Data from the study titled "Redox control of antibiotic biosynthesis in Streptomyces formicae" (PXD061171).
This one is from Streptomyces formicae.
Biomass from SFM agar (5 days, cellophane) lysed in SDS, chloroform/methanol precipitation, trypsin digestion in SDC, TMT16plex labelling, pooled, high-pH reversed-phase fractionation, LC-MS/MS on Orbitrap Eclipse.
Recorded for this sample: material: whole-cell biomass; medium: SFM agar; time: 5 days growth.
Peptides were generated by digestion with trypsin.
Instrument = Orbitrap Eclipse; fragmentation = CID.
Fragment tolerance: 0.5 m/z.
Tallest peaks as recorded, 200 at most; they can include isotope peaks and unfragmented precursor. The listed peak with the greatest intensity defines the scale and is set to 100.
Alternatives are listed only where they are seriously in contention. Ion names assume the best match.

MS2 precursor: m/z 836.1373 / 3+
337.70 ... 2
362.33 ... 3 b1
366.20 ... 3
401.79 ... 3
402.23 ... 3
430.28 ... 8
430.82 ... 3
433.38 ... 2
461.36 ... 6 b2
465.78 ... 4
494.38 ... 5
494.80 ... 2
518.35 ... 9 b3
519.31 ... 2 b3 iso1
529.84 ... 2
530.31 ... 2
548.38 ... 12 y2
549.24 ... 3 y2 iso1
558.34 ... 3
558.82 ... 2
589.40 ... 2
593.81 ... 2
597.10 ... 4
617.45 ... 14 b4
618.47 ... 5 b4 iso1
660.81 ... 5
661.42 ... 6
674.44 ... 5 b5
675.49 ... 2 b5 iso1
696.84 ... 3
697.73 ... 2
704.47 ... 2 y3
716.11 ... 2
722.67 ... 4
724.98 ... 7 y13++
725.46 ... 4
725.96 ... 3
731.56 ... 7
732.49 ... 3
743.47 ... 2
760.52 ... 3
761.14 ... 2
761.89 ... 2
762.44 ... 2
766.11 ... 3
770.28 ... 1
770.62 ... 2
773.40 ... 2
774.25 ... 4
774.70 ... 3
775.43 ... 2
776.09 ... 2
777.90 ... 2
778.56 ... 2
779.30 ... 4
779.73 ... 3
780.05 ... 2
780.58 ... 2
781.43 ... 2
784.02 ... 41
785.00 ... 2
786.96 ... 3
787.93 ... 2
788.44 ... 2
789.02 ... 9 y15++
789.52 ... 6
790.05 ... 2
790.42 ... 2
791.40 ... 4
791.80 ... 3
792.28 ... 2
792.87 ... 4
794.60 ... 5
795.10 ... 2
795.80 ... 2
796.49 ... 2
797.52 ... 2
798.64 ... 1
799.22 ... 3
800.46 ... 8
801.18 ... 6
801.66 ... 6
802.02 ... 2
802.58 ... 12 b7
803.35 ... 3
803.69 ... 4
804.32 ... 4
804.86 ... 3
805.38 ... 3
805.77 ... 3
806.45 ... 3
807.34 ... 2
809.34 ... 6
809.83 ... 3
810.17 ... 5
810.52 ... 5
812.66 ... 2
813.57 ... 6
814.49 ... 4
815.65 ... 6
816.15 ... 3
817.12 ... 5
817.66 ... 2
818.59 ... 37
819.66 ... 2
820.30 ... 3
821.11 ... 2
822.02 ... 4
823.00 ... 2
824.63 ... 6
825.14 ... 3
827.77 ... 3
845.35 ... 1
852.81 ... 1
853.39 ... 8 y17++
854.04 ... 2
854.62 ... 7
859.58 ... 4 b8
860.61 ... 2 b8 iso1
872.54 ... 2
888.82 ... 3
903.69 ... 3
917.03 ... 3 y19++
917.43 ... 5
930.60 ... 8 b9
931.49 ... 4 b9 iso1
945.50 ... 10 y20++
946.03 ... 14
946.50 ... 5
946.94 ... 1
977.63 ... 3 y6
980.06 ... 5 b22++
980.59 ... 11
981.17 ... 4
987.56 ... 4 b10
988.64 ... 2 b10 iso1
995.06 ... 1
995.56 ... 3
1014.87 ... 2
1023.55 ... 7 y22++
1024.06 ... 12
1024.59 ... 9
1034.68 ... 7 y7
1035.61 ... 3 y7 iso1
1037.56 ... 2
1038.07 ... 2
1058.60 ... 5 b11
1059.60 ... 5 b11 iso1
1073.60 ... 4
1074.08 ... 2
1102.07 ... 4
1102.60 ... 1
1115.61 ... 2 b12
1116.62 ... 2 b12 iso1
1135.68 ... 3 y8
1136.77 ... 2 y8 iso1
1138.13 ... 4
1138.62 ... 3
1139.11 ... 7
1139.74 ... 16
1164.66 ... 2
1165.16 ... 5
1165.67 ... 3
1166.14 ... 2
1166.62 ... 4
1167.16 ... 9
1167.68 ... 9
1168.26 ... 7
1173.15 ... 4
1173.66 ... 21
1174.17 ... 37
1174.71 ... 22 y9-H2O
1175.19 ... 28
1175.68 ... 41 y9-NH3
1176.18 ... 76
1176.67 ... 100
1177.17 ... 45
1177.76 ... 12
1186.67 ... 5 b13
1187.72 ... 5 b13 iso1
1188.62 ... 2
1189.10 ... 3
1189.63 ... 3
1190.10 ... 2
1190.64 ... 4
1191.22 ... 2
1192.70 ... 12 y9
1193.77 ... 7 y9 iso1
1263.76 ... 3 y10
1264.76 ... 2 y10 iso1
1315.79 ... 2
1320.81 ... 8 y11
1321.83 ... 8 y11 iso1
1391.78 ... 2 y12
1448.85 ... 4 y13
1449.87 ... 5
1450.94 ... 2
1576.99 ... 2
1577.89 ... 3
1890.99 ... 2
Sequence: (+304.21)-GVGVGGAGAGAGAGAGTGSVSRPK(+304.21)
Est. probability: 99%
Modifications: a TMTpro tag on the N-terminus and a TMTpro tag on K24; Chemical formula: C93[13C]14H182N30[15N]4O34; Calculated monoisotopic mass: 2505.3909 Da; Error: -0.3 ppm; Share of listed intensity explained: 25%; Backbone bonds with an ion: 19 of 23; Organism: Streptomyces formicae; Precursor neutral mass: 2505.390 Da; Peptide ends: one end was not made by the enzyme